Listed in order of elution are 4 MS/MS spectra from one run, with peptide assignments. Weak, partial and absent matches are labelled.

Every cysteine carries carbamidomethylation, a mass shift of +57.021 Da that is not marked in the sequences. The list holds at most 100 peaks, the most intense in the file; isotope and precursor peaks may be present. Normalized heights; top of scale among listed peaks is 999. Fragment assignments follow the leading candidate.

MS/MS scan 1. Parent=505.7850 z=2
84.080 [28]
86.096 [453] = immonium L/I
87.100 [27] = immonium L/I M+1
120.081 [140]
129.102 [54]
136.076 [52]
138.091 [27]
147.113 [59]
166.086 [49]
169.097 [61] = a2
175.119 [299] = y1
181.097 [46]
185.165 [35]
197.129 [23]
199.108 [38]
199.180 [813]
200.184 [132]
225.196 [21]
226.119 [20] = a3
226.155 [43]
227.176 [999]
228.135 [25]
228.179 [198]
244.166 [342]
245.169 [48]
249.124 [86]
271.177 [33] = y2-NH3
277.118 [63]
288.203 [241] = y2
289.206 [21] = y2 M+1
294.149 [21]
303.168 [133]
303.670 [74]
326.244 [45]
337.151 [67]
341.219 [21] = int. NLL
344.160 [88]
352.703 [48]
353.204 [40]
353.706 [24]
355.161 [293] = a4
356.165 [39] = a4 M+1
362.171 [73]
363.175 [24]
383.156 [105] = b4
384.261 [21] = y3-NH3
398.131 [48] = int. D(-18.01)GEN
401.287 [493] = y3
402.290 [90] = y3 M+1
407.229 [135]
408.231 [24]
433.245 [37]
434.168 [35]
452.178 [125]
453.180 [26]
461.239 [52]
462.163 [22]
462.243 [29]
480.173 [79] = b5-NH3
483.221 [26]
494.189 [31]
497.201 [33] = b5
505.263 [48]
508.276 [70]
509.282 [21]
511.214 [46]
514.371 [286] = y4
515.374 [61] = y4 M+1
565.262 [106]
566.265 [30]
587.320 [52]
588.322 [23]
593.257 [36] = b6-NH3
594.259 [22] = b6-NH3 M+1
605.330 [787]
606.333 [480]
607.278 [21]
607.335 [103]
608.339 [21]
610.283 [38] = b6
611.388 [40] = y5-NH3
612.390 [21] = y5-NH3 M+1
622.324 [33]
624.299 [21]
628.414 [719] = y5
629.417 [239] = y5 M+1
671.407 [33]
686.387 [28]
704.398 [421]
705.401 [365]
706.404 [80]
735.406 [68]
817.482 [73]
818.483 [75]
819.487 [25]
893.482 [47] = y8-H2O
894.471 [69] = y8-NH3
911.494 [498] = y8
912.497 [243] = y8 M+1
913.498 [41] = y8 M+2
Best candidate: VD(-18.01)GENLLIR, favoured; else VDGE(-18.01)NLLIR, outside chance
The doubt is over which residue is modified.

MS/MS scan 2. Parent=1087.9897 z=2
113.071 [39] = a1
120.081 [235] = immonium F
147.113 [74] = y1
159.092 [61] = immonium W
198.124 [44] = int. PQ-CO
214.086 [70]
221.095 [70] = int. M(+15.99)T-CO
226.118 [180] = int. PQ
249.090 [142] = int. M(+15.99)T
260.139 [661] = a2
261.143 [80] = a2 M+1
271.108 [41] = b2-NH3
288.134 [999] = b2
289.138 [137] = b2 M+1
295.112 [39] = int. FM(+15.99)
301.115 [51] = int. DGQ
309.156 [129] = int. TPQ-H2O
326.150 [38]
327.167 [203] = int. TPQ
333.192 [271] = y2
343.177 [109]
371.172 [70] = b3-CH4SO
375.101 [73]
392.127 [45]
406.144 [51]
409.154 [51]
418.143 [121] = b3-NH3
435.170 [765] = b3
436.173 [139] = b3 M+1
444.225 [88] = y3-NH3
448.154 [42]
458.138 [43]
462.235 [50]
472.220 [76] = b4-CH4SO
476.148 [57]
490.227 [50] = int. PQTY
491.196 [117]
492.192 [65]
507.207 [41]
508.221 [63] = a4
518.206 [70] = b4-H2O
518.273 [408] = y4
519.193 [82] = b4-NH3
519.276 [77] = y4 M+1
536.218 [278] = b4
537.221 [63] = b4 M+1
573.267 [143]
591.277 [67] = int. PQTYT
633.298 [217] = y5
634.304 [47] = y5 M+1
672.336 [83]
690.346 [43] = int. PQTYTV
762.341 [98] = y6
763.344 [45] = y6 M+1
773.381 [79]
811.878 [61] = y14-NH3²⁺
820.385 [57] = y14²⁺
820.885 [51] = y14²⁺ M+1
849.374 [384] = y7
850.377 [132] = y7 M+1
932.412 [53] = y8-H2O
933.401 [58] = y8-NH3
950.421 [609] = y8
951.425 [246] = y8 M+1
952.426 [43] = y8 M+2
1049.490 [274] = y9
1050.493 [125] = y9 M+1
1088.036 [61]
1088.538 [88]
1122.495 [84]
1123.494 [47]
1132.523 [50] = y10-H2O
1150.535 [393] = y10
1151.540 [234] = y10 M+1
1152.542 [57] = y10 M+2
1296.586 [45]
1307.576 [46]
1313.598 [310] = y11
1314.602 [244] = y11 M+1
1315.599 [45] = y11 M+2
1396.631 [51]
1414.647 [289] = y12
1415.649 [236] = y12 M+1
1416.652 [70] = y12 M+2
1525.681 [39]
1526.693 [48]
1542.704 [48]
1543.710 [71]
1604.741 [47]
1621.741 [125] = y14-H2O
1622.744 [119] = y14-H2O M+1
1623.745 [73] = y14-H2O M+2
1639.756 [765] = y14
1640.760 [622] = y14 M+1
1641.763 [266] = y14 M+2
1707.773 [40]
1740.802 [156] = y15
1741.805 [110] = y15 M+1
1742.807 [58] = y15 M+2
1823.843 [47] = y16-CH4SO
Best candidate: (+26.02)-NFM(+15.99)TPQTYTVTSEDGQWK, favoured

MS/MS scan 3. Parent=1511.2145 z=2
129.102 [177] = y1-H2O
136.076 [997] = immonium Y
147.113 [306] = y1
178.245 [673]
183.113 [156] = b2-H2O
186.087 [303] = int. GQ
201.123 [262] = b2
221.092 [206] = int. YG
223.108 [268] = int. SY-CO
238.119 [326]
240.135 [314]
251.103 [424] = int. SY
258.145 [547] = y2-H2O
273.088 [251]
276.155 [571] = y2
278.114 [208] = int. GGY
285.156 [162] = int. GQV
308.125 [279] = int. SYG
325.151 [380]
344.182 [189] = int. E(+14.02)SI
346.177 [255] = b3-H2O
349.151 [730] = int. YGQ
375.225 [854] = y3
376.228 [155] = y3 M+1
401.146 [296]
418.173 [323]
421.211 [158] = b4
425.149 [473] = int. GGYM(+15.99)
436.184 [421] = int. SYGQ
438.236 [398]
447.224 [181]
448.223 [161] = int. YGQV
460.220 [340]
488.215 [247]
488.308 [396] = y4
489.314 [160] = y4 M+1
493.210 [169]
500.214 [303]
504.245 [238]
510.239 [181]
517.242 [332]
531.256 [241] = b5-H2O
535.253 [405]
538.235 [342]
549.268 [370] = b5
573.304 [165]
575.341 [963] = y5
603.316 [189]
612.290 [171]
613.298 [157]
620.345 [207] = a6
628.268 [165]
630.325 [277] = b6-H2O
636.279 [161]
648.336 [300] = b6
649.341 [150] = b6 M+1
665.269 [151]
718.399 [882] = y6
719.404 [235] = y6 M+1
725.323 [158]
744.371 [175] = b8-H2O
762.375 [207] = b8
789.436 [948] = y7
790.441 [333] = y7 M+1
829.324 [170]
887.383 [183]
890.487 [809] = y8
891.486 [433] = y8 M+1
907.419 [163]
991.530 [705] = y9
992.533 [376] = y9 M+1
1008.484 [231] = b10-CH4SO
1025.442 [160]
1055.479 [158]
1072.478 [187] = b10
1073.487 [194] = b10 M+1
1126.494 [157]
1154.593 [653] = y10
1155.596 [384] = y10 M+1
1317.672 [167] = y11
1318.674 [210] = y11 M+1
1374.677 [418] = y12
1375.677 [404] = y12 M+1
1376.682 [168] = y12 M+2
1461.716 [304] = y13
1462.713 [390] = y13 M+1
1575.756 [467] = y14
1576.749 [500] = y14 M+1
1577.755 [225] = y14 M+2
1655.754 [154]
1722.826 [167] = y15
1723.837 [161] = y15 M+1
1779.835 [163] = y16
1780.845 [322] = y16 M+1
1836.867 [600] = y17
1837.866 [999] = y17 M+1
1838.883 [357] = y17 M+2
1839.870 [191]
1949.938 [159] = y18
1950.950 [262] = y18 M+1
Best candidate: LSYGQVGGYM(+15.99)IGGFNSGYYTTAE(+14.02)SIVEK, probable
PTMs: oxidation on M10 and methylation on E23
Formula: C136H201N31O45S
Explained intensity: 75%
Residues whose order the peaks leave open: L1-S2, Y3-G4, Y9-M10

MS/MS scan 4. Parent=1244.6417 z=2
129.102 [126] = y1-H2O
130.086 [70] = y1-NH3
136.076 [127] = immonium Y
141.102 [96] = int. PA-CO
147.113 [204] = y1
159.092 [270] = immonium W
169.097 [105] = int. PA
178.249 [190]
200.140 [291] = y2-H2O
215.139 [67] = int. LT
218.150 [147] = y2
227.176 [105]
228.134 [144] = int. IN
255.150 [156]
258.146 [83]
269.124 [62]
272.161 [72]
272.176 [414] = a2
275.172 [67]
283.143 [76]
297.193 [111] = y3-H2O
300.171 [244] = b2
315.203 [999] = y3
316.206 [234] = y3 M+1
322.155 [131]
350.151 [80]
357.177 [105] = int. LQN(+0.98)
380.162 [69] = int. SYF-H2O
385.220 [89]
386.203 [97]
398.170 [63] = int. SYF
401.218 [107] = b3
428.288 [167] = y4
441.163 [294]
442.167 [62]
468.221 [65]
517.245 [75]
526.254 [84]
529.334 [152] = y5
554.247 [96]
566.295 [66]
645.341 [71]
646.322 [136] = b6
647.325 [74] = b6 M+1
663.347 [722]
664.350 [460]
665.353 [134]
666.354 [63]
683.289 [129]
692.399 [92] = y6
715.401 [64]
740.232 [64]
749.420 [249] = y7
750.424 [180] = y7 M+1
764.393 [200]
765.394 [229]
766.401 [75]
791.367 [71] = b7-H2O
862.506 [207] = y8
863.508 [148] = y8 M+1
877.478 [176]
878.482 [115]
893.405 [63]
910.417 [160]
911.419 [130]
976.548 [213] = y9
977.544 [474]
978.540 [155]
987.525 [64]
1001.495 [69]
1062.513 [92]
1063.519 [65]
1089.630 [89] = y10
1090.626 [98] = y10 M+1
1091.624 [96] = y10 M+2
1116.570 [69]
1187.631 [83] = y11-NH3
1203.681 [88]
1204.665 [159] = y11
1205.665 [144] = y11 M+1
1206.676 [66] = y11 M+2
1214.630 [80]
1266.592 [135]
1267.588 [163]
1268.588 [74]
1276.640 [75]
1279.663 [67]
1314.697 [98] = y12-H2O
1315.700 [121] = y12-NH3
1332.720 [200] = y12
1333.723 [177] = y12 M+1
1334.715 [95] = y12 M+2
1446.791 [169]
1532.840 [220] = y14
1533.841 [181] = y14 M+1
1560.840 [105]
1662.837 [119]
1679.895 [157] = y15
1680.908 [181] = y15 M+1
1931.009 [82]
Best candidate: WLTSASYFSLQN(+0.98)INLGYTLPAK, favoured; else WLTSASYFSLQNIN(+0.98)LGYTLPAK, outside chance
The doubt is over which residue is modified.

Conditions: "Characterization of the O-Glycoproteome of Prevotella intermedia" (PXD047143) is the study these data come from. Taxonomy: Prevotella intermedia ATCC 25611 = DSM 20706. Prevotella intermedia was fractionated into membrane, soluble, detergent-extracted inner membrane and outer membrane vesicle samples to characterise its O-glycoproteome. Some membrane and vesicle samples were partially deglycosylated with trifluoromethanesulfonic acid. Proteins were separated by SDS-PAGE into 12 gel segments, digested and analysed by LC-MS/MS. Conditions of this sample: strain: ATCC 25611. Cleavage enzyme: trypsin. Spectra from Orbitrap Fusion Lumos.